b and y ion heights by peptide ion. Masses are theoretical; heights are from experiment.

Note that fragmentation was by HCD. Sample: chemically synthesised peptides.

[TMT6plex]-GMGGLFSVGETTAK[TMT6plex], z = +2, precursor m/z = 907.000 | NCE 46
287.192	75	b(1)+
376.276	50	y(1)+
418.232	34	b(2)+
447.313	26	y(2)+
475.254	38	b(3)+
532.275	100	b(4)+
548.361	12	y(3)+
645.359	60	b(5)+
649.408	9	y(4)+
778.451	2	y(5)+
792.428	28	b(6)+
835.472	10	y(6)+
879.460	20	b(7)+
934.541	2	y(7)+
978.528	3	b(8)+
1021.573	1	y(8)+
1035.549	4	b(9)+
1164.592	2	b(10)+

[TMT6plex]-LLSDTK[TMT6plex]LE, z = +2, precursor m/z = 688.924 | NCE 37
343.254	100	b(1)+
456.338	43	b(2)+
543.370	17	b(3)+
558.855	47	b(6)++
615.397	35	b(7)++
618.402	18	y(3)+
658.397	86	b(4)+
719.450	76	y(4)+
759.445	16	b(5)+
834.477	13	y(5)+
921.509	41	y(6)+
1034.593	40	y(7)+

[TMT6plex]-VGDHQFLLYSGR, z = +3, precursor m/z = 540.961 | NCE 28
175.119	2	y(1)+
232.140	2	y(2)+
319.172	9	y(3)+
319.677	15	b(4)++
383.706	100	b(5)++
457.240	55	b(6)++
482.236	30	y(4)+
492.269	2	y(8)++
501.287	21	b(3)+
513.782	26	b(7)++
560.799	3	y(9)++
570.324	6	b(8)++
595.320	34	y(5)+
638.346	25	b(4)+
708.404	26	y(6)+
766.405	2	b(5)+
855.472	26	y(7)+
983.531	4	y(8)+

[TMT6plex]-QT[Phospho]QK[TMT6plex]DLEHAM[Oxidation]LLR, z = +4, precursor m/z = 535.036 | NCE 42
175.119	100	y(1)+
288.203	15	y(2)+
358.229	39	b(1)+
378.713	25	y(6)++
401.287	51	y(3)+
506.929	19	b(8)+++
512.783	20	b(4)++
548.323	23	y(4)+
570.297	58	b(5)++
619.360	37	y(5)+
626.839	21	b(6)++
691.360	42	b(7)++
756.419	11	y(6)+
885.461	9	y(7)+